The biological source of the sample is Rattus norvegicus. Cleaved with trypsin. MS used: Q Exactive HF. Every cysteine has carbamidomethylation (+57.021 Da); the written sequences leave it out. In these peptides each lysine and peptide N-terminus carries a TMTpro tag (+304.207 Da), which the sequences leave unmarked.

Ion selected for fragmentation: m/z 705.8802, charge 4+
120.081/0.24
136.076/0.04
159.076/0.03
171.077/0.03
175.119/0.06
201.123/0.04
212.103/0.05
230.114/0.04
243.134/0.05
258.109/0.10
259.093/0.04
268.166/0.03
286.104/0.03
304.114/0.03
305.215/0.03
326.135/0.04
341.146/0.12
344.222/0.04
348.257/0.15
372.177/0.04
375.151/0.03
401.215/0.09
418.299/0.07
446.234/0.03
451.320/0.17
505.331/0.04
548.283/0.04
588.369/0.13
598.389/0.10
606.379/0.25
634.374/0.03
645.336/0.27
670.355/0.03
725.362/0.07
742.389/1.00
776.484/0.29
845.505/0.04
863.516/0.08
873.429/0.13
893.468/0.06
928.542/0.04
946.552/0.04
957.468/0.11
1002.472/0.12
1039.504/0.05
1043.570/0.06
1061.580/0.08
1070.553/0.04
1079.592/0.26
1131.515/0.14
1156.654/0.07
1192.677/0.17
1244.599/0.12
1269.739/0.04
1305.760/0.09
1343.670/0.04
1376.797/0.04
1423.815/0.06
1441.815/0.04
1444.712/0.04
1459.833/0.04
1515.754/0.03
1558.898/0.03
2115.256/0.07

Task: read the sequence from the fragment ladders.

For precursor m/z 705.8802 and charge 4+: neutral mass 2819.492 Da.

With water plus a proton (19.018) as the starting point, the y ladder from the C-terminus reads:
y1 175.119: +156.101 = R
y3 401.215: +226.096 = a gap, perhaps E + P
y4 548.283: +147.068 = F
y5 645.336: +97.053 = P
y6 742.389: +97.053 = P
y7 873.429: +131.040 = M
y8 1002.472: +129.043 = E
y9 1131.515: +129.043 = E
y10 1244.599: +113.084 = L/I
y11 1343.670: +99.071 = V
y12 1444.712: +101.042 = T
y13 1515.754: +71.042 = A
Final y -> MH+: 1304.74 = residues left unassigned

With a proton (1.007) as the starting point, the b ladder from the N-terminus reads:
b1 418.299: +417.292 = L/I with the terminal +304.21
b2 505.331: +87.032 = S
b3 606.379: +101.048 = T
b5 776.484: +170.105 = a gap, perhaps A + V, or G + L/I
b6 863.516: +87.032 = S
b8 1079.592: +216.076 = a gap, perhaps D + T, or E + S
b9 1192.677: +113.085 = L/I
b10 1305.760: +113.083 = L/I
b11 1376.797: +71.037 = A

Together the steps give LST[170.105]S[216.076]LLATVLEEMPPF[226.096]R, with each open stretch written as its mass. L is written for L/I.

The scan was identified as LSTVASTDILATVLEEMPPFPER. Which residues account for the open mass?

170.105: VA, 170.106 by calculation
216.076: TD, 216.075 by calculation
226.096: PE, 226.095 by calculation
Whole peptide: calculated 2819.495 Da, measured 2819.492.

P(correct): 0.99
Explained peaks:
- imm(F), 120.081
- AS internal, 159.076
- y1, 175.119
- TV internal, 201.123
- LE internal, 243.134
- EE internal, 259.093
- STD-H2O internal, 286.104
- STD internal, 304.114
- intact tag, 305.215
- LEE internal, 372.177
- ASTD internal, 375.151
- y3, 401.215
- b1, 418.299
- b2, 505.331
- y4, 548.283
- b3-H2O, 588.369
- b3, 606.379
- y5, 645.336
- y6-NH3, 725.362
- y6, 742.389
- b5, 776.484
- b6-H2O, 845.505
- b6, 863.516
- y7, 873.429
- b7-H2O, 946.552
- y8, 1002.472
- b8-H2O, 1061.580
- b8, 1079.592
- y9, 1131.515
- b9, 1192.677
- y10, 1244.599
- b10, 1305.760
- y11, 1343.670
- b11, 1376.797
- y12, 1444.712
- b12-H2O, 1459.833
- y13, 1515.754
- b13-H2O, 1558.898